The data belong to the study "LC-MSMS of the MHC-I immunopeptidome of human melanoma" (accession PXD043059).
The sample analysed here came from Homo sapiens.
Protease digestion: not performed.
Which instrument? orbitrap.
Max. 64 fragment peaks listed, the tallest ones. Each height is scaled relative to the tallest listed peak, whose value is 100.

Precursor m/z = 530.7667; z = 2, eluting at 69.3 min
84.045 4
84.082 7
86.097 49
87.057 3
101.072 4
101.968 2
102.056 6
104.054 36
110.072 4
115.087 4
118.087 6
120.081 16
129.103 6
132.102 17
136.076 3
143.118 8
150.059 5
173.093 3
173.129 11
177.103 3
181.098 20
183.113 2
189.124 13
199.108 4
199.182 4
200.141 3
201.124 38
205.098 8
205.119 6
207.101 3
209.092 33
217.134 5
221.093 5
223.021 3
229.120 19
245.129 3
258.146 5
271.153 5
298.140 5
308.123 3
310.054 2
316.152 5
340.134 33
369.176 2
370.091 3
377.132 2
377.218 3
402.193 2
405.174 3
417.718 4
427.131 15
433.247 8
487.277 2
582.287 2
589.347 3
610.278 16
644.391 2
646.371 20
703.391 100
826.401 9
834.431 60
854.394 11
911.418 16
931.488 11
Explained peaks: 132.102 -> y(1) +L, 189.124 -> y(2) +G, 433.247 -> y(4) +PF, 589.347 -> y(5) +R, 646.371 -> y(6) +G, 703.391 -> y(7) +G, 834.431 -> y(8) +M, 417.718 -> y(8)++, 931.488 -> y(9) +P, 209.092 -> b(2)-H2O, 340.134 -> b(3)-H2O, 610.278 -> b(6)-H2O, 854.394 -> b(8)-H2O, 911.418 -> b(9)-H2O, 102.056 -> a(1), 199.108 -> a(2), 177.103 -> int FG-CO, 205.098 -> int FG, 217.134 -> int PF-CO, 245.129 -> int PF, 271.153 -> int GGR, 402.193 -> int MGGR, 84.045 -> imm(E-H2O), 86.097 -> imm(L/I), 104.054 -> imm(M), 120.081 -> imm(F)
Call: EPMGGRPFGL
Conf.: 99%
Calculated monoisotopic mass: 1059.5172 Da | From protein: Translocon-associated protein subunit alpha (SSR1, P43307) | Location: 162-171 | Protein's organism: Homo sapiens | Measured neutral mass: 1059.519 Da | Order taken from the database: P7-F8